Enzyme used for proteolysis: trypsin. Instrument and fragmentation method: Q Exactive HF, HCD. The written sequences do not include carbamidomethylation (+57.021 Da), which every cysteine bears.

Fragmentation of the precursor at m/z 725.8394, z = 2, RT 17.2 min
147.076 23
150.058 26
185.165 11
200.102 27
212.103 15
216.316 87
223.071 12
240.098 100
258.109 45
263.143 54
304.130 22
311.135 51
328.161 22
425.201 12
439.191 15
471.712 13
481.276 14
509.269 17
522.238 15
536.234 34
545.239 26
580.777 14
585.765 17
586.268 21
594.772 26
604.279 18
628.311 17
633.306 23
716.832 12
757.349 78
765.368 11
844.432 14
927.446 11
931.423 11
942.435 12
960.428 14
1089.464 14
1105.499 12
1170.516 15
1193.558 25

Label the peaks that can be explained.
150.058 y1; 200.102 int. QA; 240.098 b2-H2O; 258.109 b2; 263.143 y2; 311.135 b3-H2O; 328.161 int. QAQ; 439.191 b4-H2O; 471.712 b8-H2O^2+; 536.234 b9-H2O^2+; 545.239 b9^2+; 585.765 b10-H2O^2+; 586.268 b10-NH3^2+; 594.772 b10^2+; 628.311 y5; 716.832 parent-H2O^2+; 765.368 y6; 960.428 b8; 1089.464 b9; 1105.499 y9-NH3; 1170.516 b10-H2O; 1193.558 y10

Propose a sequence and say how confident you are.
EQAQQTHHEVLM
Estimated confidence: 0.99
Competing matches: none close

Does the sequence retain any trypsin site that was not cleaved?
None present.

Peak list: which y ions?
y1, y2, y5, y6 and y10.